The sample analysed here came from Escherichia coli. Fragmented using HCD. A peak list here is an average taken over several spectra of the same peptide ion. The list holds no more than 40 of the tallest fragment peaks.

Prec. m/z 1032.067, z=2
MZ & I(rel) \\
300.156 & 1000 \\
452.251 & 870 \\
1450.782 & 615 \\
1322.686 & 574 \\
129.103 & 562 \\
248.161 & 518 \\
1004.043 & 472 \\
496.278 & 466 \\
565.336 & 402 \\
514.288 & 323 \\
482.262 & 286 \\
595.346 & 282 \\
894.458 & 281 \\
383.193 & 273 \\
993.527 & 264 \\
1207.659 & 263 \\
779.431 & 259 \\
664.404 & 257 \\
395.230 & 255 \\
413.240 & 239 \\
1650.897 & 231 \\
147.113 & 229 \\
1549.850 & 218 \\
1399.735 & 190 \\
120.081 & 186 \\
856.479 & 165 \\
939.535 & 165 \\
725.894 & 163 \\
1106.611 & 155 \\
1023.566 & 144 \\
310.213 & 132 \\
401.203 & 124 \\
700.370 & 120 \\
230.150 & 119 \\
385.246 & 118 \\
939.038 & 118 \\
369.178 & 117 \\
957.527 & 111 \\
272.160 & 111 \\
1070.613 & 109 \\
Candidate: ADLLTVKDTLVDDVIGFTK, 99%
Modified residues: none | Calculated mass: 2062.1198 Da | Share of listed intensity explained: 87%
Fragment annotation: {"300.156": "b3", "452.251": "y4", "1450.782": "y13", "1322.686": "y12", "129.103": "y1-H2O", "248.161": "y2", "496.278": "b5-H2O", "565.336": "y5", "514.288": "b5", "595.346": "b6-H2O", "894.458": "y8", "993.527": "y9", "1207.659": "y11", "779.431": "y7", "664.404": "y6", "395.230": "y3", "413.240": "b4", "1650.897": "y15", "147.113": "y1", "1549.850": "y14", "1399.735": "b13", "120.081": "Imm-F", "856.479": "b8", "939.535": "y17^2+i", "725.894": "y13^2", "1106.611": "y10", "700.370": "b13^2", "230.150": "y2-H2O", "385.246": "a4", "939.038": "y17^2", "957.527": "b9", "272.160": "a3", "1070.613": "b10"}